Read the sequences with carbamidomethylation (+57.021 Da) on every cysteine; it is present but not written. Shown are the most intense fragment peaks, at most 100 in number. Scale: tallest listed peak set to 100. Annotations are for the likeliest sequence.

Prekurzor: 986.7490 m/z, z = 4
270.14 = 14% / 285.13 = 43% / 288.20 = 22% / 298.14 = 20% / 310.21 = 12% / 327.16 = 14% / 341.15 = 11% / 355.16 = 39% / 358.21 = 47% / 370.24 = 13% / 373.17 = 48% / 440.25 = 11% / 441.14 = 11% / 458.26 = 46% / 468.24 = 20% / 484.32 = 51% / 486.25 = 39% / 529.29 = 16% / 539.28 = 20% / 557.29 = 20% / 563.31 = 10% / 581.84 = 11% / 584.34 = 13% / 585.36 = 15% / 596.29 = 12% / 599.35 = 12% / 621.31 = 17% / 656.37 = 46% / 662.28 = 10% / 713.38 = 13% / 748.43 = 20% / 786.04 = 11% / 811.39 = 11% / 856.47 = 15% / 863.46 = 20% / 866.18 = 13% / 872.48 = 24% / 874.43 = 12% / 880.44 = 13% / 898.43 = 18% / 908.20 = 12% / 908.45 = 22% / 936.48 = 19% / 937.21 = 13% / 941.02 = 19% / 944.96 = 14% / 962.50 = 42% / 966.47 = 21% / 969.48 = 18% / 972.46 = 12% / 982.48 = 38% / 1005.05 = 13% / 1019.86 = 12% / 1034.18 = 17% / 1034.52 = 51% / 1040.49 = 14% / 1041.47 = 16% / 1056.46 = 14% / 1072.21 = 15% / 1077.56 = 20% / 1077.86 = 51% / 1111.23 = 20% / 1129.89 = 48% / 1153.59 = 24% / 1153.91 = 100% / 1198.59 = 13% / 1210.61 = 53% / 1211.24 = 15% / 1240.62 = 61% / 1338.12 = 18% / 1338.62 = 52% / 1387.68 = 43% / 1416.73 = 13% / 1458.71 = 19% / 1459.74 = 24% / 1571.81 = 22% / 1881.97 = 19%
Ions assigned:
y3 +NPK: 358.21
y5 +VK: 585.36
y6 +Y: 748.43
y7 +D: 863.46
y9 +DV: 1077.56
y9++: 539.28
y10 +Y: 1240.62
y11 +F: 1387.68
y12 +A: 1458.71
y13 +I: 1571.81
y16++ +PLV: 941.02
y17++ +K: 1005.05
y26+++: 1034.18
y27+++ +M: 1077.86
y29+++ +GV: 1129.89
y30+++ +A: 1153.59
b4: 373.17
b5 +L: 486.25
b6 +A: 557.29
b8 +GV: 713.38
b3-H2O: 298.14
b4-H2O: 355.16
b5-H2O: 468.24
b7-H2O: 596.29
a5: 458.26
p-NH3++++: 982.48
internal-PLV: 310.21
y26+++ isotope: 1034.52
Possible identities:
* N[+0.9840]SLGLAGVMTDNNKDQFEKPLVIAFYDVDYVKNPK, 0.90
Modified residues: deamidation on N1
Formula: C178H275N43O56S
Precursor error: -1.1 ppm
Share of listed intensity explained: 45%
Backbone bonds with an ion: 16 of 34
From protein: Protein disulfide-isomerase (TRIADDRAFT_63251, B3RSE4)
Location: 210-244
Measured neutral mass: 3942.967 Da
Order taken from the database: N1-G4, G7-V8, T10-E18, P20-V22, D27-V28, V31-K32, N33-K35

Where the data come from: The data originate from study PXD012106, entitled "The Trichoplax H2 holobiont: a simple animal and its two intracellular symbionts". Organism of origin: Trichoplax sp. H2. Recorded for this sample: material: whole animals. Digestion of the proteins employed trypsin. Tandem mass spectra were obtained on Q Exactive by means of HCD fragmentation.